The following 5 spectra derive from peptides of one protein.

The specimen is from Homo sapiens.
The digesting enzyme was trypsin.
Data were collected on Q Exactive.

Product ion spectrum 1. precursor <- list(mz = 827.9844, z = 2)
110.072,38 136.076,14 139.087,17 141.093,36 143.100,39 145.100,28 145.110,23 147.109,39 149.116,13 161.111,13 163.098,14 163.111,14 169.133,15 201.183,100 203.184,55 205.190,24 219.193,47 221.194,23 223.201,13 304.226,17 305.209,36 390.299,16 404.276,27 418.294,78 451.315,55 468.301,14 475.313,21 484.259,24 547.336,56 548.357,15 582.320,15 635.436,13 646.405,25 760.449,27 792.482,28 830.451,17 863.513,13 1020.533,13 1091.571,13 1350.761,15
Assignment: [+304.2054]-LEVNMQ[+0.9840]ALK[+304.2054]
Certainty: high
Runners-up: none
Assignments: {"305.209": "tag ion", "390.299": "a1", "418.294": "b1", "451.315": "y1", "547.336": "b2", "635.436": "y3", "646.405": "b3", "760.449": "b4", "1020.533": "b6", "1091.571": "b7"}

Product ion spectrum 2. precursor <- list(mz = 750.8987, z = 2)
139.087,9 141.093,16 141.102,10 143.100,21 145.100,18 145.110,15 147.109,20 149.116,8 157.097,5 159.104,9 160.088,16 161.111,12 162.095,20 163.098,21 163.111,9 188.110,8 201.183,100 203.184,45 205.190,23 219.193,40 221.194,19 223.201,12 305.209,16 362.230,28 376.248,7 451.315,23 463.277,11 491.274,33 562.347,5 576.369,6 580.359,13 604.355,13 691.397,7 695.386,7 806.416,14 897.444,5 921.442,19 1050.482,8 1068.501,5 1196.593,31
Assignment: [+304.2054]-GQ[+0.9840]LSDDEK[+304.2054]
Certainty: very high
Runners-up: none
Assignments: {"305.209": "tag ion", "362.230": "b1", "451.315": "y1", "463.277": "a2", "491.274": "b2", "562.347": "y2-H2O", "576.369": "a3", "580.359": "y2", "604.355": "b3", "695.386": "y3", "806.416": "b5", "897.444": "y5", "921.442": "b6", "1050.482": "b7"}

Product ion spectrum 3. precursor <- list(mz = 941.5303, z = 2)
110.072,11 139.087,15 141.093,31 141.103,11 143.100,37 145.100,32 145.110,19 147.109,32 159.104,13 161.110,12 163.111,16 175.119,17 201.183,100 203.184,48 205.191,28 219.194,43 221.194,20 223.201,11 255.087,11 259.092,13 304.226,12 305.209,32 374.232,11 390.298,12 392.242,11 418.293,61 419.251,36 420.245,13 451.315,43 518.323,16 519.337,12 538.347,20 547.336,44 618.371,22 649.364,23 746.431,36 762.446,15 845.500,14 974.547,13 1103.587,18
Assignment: [+304.2054]-LEAQVQ[+0.9840]ELQSK[+304.2054]
Certainty: high
Runners-up: none
Assignments: {"305.209": "tag ion", "390.298": "a1", "418.293": "b1", "451.315": "y1", "519.337": "a2", "538.347": "y2", "547.336": "b2", "618.371": "b3", "746.431": "b4", "845.500": "b5", "974.547": "b6", "1103.587": "b7"}

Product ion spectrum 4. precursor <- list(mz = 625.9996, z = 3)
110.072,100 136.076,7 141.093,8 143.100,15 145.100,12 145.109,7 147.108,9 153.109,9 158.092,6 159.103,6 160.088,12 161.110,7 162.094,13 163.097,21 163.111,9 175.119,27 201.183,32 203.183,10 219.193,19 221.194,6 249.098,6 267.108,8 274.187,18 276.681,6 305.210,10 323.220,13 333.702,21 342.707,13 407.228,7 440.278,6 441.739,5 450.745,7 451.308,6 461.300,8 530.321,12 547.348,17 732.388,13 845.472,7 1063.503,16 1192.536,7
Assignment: NK[+304.2054]HESMISELEVR
Certainty: very high
Runners-up: none
Assignments: {"110.072": "immonium H", "158.092": "y1-NH3", "175.119": "y1", "249.098": "int. HE-H2O", "267.108": "int. HE", "274.187": "y2", "305.210": "tag ion", "333.702": "b3-H2O++", "342.707": "b3++", "407.228": "b4++", "441.739": "b5-H2O++", "450.745": "b5++", "530.321": "b2-NH3", "547.348": "b2", "732.388": "y6", "845.472": "y7"}

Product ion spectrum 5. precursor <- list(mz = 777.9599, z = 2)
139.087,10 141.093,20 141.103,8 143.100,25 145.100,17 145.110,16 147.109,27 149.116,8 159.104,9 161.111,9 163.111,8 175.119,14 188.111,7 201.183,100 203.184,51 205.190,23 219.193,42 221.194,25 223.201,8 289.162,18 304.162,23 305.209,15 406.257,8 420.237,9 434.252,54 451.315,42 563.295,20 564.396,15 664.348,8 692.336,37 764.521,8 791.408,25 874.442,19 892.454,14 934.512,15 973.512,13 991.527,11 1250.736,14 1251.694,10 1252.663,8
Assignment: [+304.2054]-EQ[+0.9840]EVTVLK[+304.2054]
Certainty: very high
Runners-up: none
Assignments: {"305.209": "tag ion", "406.257": "a1", "434.252": "b1", "451.315": "y1", "563.295": "b2", "564.396": "y2", "664.348": "a3", "692.336": "b3", "764.521": "y4", "791.408": "b4", "874.442": "b5-H2O", "892.454": "b5", "973.512": "b6-H2O", "991.527": "b6"}

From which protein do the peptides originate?
Myosin-11 (MYH11, P35749).